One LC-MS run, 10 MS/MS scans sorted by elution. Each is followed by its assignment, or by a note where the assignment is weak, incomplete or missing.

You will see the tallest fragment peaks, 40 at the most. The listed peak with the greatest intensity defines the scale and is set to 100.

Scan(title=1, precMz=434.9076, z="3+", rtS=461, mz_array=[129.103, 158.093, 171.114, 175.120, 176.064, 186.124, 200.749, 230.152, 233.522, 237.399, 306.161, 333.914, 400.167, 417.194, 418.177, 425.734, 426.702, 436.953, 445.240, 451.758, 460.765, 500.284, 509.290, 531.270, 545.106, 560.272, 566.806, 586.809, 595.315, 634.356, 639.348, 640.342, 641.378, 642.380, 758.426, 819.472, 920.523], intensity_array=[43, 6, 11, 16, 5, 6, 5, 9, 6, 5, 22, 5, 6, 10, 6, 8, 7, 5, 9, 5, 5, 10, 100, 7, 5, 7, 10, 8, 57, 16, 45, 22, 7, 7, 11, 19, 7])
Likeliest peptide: IGDPTGKTETRK
Posterior probability: 99%
Formula: C54H95N17O20; Monoisotopic mass: 1301.6939 Da; Explained intensity: 55%; Cleavages seen: 6 of 11; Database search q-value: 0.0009; Source protein: Tyrosine--tRNA ligase (tyrS, A0A1M6F513)
Explained peaks:
- y9^2+, 509.290
- y11^2+, 595.315
- y1-18, 129.103
- y7, 819.472
- y5, 634.356
- b2, 171.114
- y10^2+, 566.806
- y9-18^2+, 500.284
- internal KT, 230.152
- y8, 920.523
- internal GK, 186.124
- y8^2+, 460.765
- y8-18^2+, 451.758

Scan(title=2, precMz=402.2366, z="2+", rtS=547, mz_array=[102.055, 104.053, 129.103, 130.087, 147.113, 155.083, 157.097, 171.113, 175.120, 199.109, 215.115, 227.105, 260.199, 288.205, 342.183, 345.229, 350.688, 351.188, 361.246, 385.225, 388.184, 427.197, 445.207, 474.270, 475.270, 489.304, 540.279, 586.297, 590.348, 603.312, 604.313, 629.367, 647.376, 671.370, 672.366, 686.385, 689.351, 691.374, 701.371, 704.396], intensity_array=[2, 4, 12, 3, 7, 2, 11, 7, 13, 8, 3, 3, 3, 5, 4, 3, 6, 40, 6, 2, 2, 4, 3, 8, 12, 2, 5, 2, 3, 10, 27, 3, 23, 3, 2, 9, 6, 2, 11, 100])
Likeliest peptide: VGGTQTIK
Posterior probability: 99%
Formula: C34H62N10O12; Monoisotopic mass: 802.4549 Da; Explained intensity: 48%; Cleavages seen: 7 of 7; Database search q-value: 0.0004
Explained peaks:
- y7, 704.396
- y6, 647.376
- a2, 129.103
- b2, 157.097
- y7-18, 686.385
- y1, 147.113
- y3, 361.246
- y5, 590.348
- y1-17, 130.087
- y6-18, 629.367
- y2, 260.199
- y4, 489.304
- internal GTQT, 388.184

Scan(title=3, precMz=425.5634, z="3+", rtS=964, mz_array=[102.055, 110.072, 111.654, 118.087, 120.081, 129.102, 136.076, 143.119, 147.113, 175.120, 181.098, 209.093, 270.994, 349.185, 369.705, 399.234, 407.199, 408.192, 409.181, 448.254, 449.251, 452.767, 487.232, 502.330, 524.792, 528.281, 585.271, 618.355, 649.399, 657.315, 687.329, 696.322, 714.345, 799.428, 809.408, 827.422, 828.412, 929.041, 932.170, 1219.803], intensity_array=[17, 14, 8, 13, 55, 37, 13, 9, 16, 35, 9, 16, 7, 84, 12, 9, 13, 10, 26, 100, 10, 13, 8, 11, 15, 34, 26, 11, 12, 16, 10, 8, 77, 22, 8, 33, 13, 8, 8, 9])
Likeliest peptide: RLEEEGLVSSR
Posterior probability: 99%
Formula: C52H91N17O20; Monoisotopic mass: 1273.6626 Da; Explained intensity: 51%; Cleavages seen: 7 of 10; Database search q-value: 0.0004; Source protein: PadR family transcriptional regulator (GFC01_01065, A0A6N7IMQ6)
Explained peaks:
- y4, 448.254
- y3, 349.185
- b6, 714.345
- y1, 175.120
- b4, 528.281
- b7, 827.422
- imm E, 102.055
- b5, 657.315
- y6, 618.355
- b3, 399.234
- b6-18, 696.322
- b7-18, 809.408

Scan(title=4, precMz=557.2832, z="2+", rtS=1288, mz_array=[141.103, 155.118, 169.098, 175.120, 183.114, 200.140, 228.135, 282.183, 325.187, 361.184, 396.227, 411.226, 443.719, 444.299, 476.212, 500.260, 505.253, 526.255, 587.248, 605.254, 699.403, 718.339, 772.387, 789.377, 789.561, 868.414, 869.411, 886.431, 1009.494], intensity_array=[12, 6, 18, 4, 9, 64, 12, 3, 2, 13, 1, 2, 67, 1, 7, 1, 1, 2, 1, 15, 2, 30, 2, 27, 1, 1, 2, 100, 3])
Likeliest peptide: NLDEPALADR
Posterior probability: 90%
Formula: C46H76N14O18; Monoisotopic mass: 1112.5462 Da; Explained intensity: 73%; Cleavages seen: 4 of 9; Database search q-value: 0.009; Source protein: Diadenylate cyclase (dacA, A0A1M6E4L7)
Explained peaks:
- y8, 886.431
- y8^2+, 443.719
- a2, 200.140
- internal PA, 169.098
- y3, 361.184
- b2, 228.135
- internal PA-28, 141.103
- y1, 175.120
- internal PAL, 282.183
- internal EPAL, 411.226
- y8-17, 869.411
- y8-18, 868.414
- y9^2+, 500.260

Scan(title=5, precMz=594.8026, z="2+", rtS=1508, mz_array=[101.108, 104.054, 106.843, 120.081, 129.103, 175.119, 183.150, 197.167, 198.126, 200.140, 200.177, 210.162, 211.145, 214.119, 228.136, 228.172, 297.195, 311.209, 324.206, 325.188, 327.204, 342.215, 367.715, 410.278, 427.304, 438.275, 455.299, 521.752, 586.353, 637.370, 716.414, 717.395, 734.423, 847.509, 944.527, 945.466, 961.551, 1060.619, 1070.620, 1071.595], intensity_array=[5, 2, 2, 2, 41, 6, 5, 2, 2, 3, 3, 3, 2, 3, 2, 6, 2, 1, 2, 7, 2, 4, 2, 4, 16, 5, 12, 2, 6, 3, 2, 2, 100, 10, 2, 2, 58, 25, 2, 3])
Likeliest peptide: M(ox)HLEDVTISK
Posterior probability: 60%
Explained peaks:
- y1-18, 129.103
- imm K, 101.108
- imm M, 104.054
- b9^2+, 521.752
Probably mixed in: KVNIPSYLVR (2+), giving y1 175.119, b2 228.172, b3 342.215, b4 455.299, y5 637.370, y6 734.423, y7 847.509, y8 961.551, y9 1060.619

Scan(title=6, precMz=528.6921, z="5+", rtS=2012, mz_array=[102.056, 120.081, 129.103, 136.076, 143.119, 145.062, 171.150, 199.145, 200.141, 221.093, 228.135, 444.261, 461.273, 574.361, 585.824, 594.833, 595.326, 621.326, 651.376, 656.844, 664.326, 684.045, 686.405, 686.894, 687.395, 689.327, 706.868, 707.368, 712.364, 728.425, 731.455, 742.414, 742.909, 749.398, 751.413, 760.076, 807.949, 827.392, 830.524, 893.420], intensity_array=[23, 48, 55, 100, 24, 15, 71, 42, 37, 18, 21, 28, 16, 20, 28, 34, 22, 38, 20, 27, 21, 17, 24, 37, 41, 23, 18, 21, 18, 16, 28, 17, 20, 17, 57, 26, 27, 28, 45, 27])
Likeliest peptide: VVYPMHGAGIIEAIEEKEVLGEKK
Posterior probability: 90%
Formula: C119H195N29O36S; Monoisotopic mass: 2638.4040 Da; Explained intensity: 54%; Cleavages seen: 10 of 23; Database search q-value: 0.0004; Source protein: Transcriptional regulator, CarD family (SAMN02745219_01603, A0A1M6G2L5)
Explained peaks:
- imm Y, 136.076
- a2, 171.150
- y13^2+, 751.413
- y1-18, 129.103
- b2, 199.145
- y12^2+ 13C, 687.395
- y12^2+, 686.894
- y10^2+, 594.833
- y10-18^2+, 585.824
- y14^2+, 807.949
- y21^3+, 760.076
- imm E, 102.056
- y5, 574.361
- y13-17^2+, 742.909
- y11^2+, 651.376
- y13-18^2+, 742.414
- y19^3+, 684.045
- y4, 461.273

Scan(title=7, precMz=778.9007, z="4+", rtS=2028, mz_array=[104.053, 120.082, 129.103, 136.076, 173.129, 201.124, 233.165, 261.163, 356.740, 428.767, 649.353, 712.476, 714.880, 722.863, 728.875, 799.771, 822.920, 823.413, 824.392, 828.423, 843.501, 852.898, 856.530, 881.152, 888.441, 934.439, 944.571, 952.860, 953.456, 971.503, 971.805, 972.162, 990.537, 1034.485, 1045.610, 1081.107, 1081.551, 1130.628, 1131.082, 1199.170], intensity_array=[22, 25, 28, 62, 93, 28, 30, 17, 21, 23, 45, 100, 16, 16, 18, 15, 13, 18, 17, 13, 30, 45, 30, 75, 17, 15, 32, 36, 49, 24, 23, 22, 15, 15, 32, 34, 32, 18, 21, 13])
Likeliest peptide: SLGPFEPHRLHLDEM(ox)EYTTMPQVLKK
Posterior probability: 60%
Explained peaks:
- y6, 712.476
- a2, 173.129
- imm Y, 136.076
- y8, 944.571
- y9, 1045.610
- y7, 843.501
- y1-18, 129.103
- b2, 201.124
- imm F, 120.082
- y24^3+, 971.503
- imm M, 104.053
- y6^2+, 356.740
- y24^4+, 728.875
- b15^2+, 888.441
- b17^2+, 1034.485

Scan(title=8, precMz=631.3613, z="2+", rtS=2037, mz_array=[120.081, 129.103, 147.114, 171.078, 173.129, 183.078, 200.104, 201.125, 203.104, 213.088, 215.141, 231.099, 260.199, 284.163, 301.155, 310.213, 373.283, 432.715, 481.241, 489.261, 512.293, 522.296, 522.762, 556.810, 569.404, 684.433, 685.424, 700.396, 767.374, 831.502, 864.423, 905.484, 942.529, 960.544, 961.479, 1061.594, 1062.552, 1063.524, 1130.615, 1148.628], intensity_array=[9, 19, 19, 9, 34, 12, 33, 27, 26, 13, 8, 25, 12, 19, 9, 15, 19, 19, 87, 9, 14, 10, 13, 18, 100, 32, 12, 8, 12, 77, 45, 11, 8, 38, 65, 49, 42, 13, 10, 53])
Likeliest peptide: ISTEFDPVLLK
Posterior probability: 99%
Formula: C59H96N12O18; Monoisotopic mass: 1260.6966 Da; Explained intensity: 58%; Cleavages seen: 9 of 10; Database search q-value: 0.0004; Source protein: Uncharacterized protein family (UPF0175) (SAMN02745219_02624, A0A1M6JJN1)
Explained peaks:
- y5, 569.404
- y7, 831.502
- y10, 1148.628
- y9, 1061.594
- y8, 960.544
- a2, 173.129
- y6, 684.433
- b2, 201.125
- internal TE-28, 203.104
- internal TE, 231.099
- y3, 373.283
- y1, 147.114
- b3-18, 284.163
- y1-18, 129.103
- internal PVL, 310.213
- internal DP, 213.088
- y2, 260.199
- y9-18^2+, 522.296
- y10-18, 1130.615
- imm F, 120.081
- y8-18, 942.529
Probably mixed in: AQTPPFMAGWR (2+), giving b2 200.104, b3 301.155, y4 489.261, y6 767.374, y7 864.423, y8 961.479

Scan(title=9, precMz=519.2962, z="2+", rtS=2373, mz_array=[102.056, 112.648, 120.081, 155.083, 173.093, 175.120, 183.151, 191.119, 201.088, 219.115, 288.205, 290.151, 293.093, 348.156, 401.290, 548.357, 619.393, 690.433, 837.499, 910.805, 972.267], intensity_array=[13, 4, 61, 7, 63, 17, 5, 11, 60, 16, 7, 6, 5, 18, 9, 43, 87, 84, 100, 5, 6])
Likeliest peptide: AEFAAFLLR
Posterior probability: 99%
Formula: C50H76N12O12; Monoisotopic mass: 1036.5706 Da; Explained intensity: 95%; Cleavages seen: 7 of 8; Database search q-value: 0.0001; Source protein: S-layer homology domain-containing protein (SAMN02745219_03213, A0A1M6LQ64)
Explained peaks:
- y7, 837.499
- y5, 619.393
- y6, 690.433
- a2, 173.093
- imm F, 120.081
- b2, 201.088
- y4, 548.357
- b3, 348.156
- y1, 175.120
- internal FA, 219.115
- imm E, 102.056
- internal FA-28, 191.119
- y3, 401.290
- y2, 288.205
- internal FAA, 290.151

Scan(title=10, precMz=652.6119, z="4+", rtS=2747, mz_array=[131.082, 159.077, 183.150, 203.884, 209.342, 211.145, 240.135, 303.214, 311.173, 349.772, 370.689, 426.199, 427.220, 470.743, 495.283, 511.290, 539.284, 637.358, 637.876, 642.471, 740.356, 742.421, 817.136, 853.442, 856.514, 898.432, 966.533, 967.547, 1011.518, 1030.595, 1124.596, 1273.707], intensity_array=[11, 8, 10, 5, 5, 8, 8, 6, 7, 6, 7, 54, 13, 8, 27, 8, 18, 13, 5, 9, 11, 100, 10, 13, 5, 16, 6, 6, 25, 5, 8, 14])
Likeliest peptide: ASPERDIELIPIDQMEQLLIRK
Posterior probability: 90%
Formula: C114H195N31O36S; Monoisotopic mass: 2606.4102 Da; Explained intensity: 62%; Cleavages seen: 8 of 21; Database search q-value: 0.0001; Source protein: PAS domain S-box-containing protein (SAMN02745219_00425, A0A1M6BKA0)
Explained peaks:
- y12^2+, 742.421
- y12^3+, 495.283
- b9, 1011.518
- b8, 898.432
- y10, 1273.707
- y10^2+, 637.358
- a2, 131.082
- internal PERDIE, 740.356
- y20^3+, 817.136
- internal IP-28, 183.150
- y5, 642.471
- b2, 159.077
- b10, 1124.596
- internal IP, 211.145
- y2, 303.214
- y8, 1030.595

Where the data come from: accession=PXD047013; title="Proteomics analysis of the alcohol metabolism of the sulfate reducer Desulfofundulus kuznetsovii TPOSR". The sample was obtained from Desulfofundulus sp. TPOSR. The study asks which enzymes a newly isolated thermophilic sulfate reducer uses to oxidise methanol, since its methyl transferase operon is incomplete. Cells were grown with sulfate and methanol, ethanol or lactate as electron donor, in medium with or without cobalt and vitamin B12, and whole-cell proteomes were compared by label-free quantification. Protease: trypsin. Acquisition details: instrument Orbitrap Exploris 480, fragmentation HCD.